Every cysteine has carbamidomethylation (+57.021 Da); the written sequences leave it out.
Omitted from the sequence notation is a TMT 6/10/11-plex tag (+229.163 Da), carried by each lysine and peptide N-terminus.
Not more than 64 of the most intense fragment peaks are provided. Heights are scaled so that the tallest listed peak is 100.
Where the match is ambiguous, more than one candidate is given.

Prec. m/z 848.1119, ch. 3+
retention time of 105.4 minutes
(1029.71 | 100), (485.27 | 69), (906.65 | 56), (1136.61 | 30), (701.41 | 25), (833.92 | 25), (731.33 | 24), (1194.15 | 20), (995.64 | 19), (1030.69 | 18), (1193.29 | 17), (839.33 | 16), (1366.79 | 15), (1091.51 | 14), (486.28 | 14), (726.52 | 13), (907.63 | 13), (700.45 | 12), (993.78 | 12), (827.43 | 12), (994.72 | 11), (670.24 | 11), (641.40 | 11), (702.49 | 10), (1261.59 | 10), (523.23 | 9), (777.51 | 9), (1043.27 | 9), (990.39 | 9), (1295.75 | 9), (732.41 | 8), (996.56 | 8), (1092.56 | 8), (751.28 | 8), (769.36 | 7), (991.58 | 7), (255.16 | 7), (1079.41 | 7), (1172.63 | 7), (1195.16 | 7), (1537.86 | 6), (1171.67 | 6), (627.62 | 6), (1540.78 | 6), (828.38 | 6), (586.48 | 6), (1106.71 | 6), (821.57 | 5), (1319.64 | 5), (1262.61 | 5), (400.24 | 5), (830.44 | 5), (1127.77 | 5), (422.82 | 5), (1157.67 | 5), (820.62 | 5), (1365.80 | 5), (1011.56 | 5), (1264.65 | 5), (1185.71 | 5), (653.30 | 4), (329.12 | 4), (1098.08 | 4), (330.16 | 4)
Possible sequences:
1. TQTQRPNLIGLTSGDMDVNPR (high)
Modifications: only the fixed ones; Molecular formula: C103[13C]4H181N32[15N]O36S; Calculated mass: 2541.3172 Da; Intensity explained: 49%; Cleavages seen: 9 of 20; Species: Homo sapiens; Precursor neutral mass: 2541.314 Da
Peak labels:
mz,ion
255.16,y2-NH3
422.82,b5^2
485.27,y4
486.28,y4 isotope
641.40,b9^2
670.24,b10^2 or b4-H2O
726.52,b11^2
731.33,y6
732.41,y6 isotope
820.62,b13^2
827.43,b5-NH3
906.65,b15^2
990.39,y9
991.58,y9 isotope
1029.71,b17^2
1079.41,b18^2
1091.51,y10
1092.56,y10 isotope
1106.71,y20^2
1261.59,y12
1262.61,y12 isotope
1264.65,b9-NH3

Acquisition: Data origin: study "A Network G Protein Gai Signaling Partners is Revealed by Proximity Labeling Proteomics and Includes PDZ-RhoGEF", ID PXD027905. The sample was taken from Homo sapiens. The digesting enzyme was trypsin. The instrument was Orbitrap Fusion, and the fragmentation method was CID. Low-resolution MS/MS; allow 0.5 m/z on fragment masses.